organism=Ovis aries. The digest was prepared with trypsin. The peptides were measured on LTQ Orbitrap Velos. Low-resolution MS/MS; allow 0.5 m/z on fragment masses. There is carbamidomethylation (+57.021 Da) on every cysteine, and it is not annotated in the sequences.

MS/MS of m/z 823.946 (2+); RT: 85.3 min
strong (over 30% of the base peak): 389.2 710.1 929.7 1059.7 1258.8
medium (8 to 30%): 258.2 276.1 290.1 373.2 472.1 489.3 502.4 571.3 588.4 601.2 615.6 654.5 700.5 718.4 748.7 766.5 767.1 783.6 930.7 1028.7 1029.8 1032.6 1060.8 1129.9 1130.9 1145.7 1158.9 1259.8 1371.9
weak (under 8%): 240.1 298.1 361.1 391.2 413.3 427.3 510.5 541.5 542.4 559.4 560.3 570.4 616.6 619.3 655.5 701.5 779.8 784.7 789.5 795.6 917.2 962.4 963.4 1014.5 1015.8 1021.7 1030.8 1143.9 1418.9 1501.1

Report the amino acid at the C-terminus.
Lysine, symbol K.

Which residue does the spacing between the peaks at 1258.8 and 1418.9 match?
Here the gap is 160.1, a match for cysteine (C) with carbamidomethylation with its residue mass of 160.0.

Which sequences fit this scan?
DLCETVKWLILEK
Estimated probability: 99%

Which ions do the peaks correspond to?
258.2 y2-H2O | 276.1 y2 | 361.1 a3 | 389.2 b3 or y3 | 502.4 y4 | 601.2 b5-H2O | 615.6 y5 | 616.6 y5 iso1 | 619.3 b5 | 700.5 b6-H2O | 701.5 b6-H2O iso1 | 710.1 y11^2+ | 718.4 b6 | 766.5 y12^2+ | 783.6 y6-H2O | 784.7 y6-H2O iso1 | 929.7 y7 | 930.7 y7 iso1 | 1014.5 b8-H2O | 1028.7 y8 | 1029.8 y8 iso1 | 1032.6 b8 | 1129.9 y9 | 1130.9 y9 iso1 | 1145.7 b9 | 1258.8 y10 | 1259.8 y10 iso1 | 1371.9 b11 | 1418.9 y11

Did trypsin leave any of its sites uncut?
1 found, after K7.